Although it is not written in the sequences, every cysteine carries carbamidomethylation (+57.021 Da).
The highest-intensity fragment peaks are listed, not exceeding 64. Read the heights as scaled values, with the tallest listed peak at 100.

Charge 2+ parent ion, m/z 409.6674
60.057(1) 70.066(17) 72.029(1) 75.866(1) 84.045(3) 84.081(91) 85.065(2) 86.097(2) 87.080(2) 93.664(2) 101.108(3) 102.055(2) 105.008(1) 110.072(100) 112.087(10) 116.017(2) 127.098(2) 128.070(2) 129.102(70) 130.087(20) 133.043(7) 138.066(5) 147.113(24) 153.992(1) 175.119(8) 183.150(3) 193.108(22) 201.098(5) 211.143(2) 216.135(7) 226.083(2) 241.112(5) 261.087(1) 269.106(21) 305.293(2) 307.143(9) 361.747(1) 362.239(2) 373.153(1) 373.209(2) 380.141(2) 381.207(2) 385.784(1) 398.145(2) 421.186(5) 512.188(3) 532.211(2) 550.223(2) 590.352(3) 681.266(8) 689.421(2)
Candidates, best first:
#1 HMENCK | 98%
Modified residues: only the fixed ones | Explained intensity: 76% | Protein match: Zinc finger protein 512 (ZNF512, Q96ME7) | Measured neutral mass: 817.320 Da
Matched peaks: 147.11 [y1] | 307.14 [y2] | 421.19 [y3] | 550.22 [y4] | 681.27 [y5] | 269.11 [b2] | 398.15 [b3] | 512.19 [b4] | 129.10 [y1-H2O] | 130.09 [y1-NH3] | 532.21 [y4-H2O] | 380.14 [b3-H2O] | 241.11 [a2] | 261.09 [internal-ME] | 84.05 [E-H2O immonium] | 84.08 [K-NH3 immonium] | 101.11 [K immonium] | 102.06 [E immonium] | 110.07 [H immonium] | 133.04 [C(cam) immonium]

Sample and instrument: The sample derives from Homo sapiens. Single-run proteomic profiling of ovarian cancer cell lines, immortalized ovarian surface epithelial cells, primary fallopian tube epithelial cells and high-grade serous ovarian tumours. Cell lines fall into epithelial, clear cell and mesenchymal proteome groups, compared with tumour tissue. Experimental condition: material: cell line; strain: JHOS2. The proteins were cleaved with trypsin. The method of fragmentation was HCD.